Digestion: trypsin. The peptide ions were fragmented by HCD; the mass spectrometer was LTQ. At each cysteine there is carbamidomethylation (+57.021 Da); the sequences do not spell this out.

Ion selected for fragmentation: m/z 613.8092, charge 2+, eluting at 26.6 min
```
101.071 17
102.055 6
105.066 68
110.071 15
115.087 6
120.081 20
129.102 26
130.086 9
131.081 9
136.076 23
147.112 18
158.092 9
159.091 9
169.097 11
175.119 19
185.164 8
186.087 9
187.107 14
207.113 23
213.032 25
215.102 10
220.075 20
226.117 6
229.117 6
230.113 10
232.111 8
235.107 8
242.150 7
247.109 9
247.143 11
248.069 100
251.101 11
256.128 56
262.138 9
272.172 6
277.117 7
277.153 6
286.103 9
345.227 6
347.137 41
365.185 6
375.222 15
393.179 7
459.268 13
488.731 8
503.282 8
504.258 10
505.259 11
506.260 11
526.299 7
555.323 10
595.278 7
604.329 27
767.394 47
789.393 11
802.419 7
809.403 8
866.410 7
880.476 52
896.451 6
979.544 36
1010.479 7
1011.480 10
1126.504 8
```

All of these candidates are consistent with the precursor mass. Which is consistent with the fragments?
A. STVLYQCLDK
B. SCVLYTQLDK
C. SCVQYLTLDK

Answer: B
Matching b and y ions: 3 for A, 10 for B and 7 for C.

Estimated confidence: high
Annotation:
* 101.071 = Q immonium
* 129.102 = y(1)-H2O
* 130.086 = y(1)-NH3
* 136.076 = Y immonium
* 147.112 = y(1)
* 220.075 = a(2)
* 248.069 = b(2)
* 262.138 = y(2)
* 347.137 = b(3)
* 375.222 = y(3)
* 393.179 = int YTQ
* 503.282 = y(4)
* 506.260 = int LYTQ
* 604.329 = y(5)
* 767.394 = y(6)
* 880.476 = y(7)
* 979.544 = y(8)